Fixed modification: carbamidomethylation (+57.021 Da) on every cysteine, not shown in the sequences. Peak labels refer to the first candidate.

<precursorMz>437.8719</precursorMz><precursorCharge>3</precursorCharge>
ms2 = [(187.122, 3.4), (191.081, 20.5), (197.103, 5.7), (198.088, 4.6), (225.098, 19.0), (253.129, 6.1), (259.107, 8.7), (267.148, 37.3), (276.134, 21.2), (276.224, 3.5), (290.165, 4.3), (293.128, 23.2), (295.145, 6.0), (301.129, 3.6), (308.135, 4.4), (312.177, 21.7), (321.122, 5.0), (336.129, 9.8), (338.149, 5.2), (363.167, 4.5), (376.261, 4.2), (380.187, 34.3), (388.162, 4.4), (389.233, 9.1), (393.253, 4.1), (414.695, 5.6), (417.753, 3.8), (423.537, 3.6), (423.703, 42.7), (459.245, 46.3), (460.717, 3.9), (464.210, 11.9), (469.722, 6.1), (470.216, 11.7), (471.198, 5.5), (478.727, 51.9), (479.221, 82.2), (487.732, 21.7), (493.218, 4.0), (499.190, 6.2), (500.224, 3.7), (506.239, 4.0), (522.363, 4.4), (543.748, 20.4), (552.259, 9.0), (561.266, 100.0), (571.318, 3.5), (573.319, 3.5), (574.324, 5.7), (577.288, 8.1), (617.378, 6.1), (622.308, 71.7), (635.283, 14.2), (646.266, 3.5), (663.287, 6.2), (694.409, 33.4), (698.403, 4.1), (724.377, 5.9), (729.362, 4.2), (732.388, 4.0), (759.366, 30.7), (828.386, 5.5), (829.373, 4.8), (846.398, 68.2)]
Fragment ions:
mz,ion
312.177,y2
459.245,y3
622.308,y4
759.366,y5
380.187,y5 2+
846.398,y6
423.703,y6 2+
487.732,y7 2+
561.266,y8 2+
191.081,b1
338.149,b2
828.386,y6-H2O
829.373,y6-NH3
414.695,y6-H2O 2+
478.727,y7-H2O 2+
479.221,y7-NH3 2+
552.259,y8-H2O 2+
197.103,internal-SH-CO
225.098,internal-SH
276.134,internal-FQ
301.129,internal-HY
363.167,internal-FQS
388.162,internal-SHY
500.224,internal-FQSH
Candidate peptides:
1) [Carbamyl]-FFQSHYFHR, 99%
Modifications: carbamylation on the N-terminus; Elemental formula: C63H78N18O14; Monoisotopic mass: 1310.5945 Da; Share of listed intensity explained: 68%; Backbone bonds with an ion: 7 of 8; Protein: General transcription factor IIH subunit 1 (GTF2H1, P32780); Protein positions: 224-232; Species: Homo sapiens; Neutral mass: 1310.594 Da; Order taken from the database: H8-R9

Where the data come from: The sample was taken from Homo sapiens. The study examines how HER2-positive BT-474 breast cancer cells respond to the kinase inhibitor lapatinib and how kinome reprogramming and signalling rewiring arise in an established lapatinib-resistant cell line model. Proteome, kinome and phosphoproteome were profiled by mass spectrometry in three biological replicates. The sample: strain: BT-474; material: cultured breast cancer cells; extract: full proteome, hydrophilic strong anion exchange fractionation; fraction: 24. Enzyme used for proteolysis: trypsin. Note that fragmentation was by HCD.